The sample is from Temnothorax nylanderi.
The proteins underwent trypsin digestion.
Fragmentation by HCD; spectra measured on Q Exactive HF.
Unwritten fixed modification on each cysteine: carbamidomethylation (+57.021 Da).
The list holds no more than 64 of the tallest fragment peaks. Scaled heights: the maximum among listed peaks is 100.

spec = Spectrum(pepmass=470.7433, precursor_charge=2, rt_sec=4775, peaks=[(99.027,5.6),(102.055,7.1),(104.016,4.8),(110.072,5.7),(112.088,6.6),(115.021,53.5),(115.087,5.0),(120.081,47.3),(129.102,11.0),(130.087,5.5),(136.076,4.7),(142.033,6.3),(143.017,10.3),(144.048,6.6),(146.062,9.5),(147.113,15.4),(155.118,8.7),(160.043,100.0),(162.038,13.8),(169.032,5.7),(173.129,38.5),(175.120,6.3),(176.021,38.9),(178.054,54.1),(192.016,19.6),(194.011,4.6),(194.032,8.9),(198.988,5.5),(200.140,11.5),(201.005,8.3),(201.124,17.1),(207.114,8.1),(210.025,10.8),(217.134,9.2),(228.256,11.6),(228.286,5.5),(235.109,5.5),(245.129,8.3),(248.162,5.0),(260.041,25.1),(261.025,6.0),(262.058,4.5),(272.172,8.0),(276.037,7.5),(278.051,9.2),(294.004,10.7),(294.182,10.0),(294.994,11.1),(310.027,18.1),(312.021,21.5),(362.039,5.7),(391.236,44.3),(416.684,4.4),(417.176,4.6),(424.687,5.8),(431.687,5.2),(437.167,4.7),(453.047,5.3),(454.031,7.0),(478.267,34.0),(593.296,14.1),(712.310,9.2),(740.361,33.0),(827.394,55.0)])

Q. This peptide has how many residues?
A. 8 amino acid residues.

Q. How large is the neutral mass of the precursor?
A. Computed: 939.472 Da. Method: (m/z − 1.00728) × 2.

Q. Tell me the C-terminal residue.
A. Lysine (K).

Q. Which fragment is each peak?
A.
y1 +K: 147.113
y2 +F: 294.182
y3 +P: 391.236
y4 +S: 478.267
y5 +D: 593.296
y6 +F: 740.361
y7 +S: 827.394
b2 +LS: 201.124
y1-H2O: 129.102
y1-NH3: 130.087
a2: 173.129
internal-SFDS: 437.167
imm F: 120.081

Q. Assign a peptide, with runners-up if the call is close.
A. LSFDSPFK [0.99]

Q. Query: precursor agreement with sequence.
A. The m/z calculates to 470.7424, so the error is +2.0 ppm.

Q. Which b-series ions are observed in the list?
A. b2.

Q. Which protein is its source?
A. Apolipophorins (LOC112453878, A0A6J1PMU0, Temnothorax curvispinosus), residues 1035 to 1042; number of other genes with the same peptide: 1.